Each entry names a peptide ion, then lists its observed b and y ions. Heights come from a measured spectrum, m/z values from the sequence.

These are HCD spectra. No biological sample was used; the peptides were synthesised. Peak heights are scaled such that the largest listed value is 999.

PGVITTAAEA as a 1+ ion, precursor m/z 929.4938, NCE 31
155.081 240 b2
254.150 999 b3
361.172 30 y4
367.234 549 b4
468.282 230 b5
563.267 60 y6
569.329 120 b6
640.366 210 b7
711.404 180 b8
840.446 170 b9

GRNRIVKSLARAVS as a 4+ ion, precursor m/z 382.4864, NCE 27
106.050 589 y1
205.118 20 y2
242.641 120 b4²⁺
299.183 80 b5²⁺
304.523 280 b8³⁺
342.217 90 b9³⁺
348.717 160 b6²⁺
412.764 909 b7²⁺
416.256 60 y8²⁺
417.930 699 b11³⁺
441.609 709 b12³⁺
456.280 90 b8²⁺
474.632 869 b13³⁺
503.294 999 y5
512.822 30 b9²⁺
548.341 30 b10²⁺
616.378 210 y6
703.410 110 y7

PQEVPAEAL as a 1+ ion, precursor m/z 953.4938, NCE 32
132.102 30 y1
203.139 20 y2
226.119 400 b2
332.182 40 y3
355.161 999 b3
403.219 20 y4
454.230 579 b4
500.271 629 y5
551.282 30 b5
599.340 70 y6
622.320 30 b6
751.362 50 b7
822.399 30 b8

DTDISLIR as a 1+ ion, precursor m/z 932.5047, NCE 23
175.119 150 y1
488.319 40 y4
532.225 30 b5
601.403 999 y5
645.309 60 b6
716.430 40 y6
758.393 60 b7
817.478 679 y7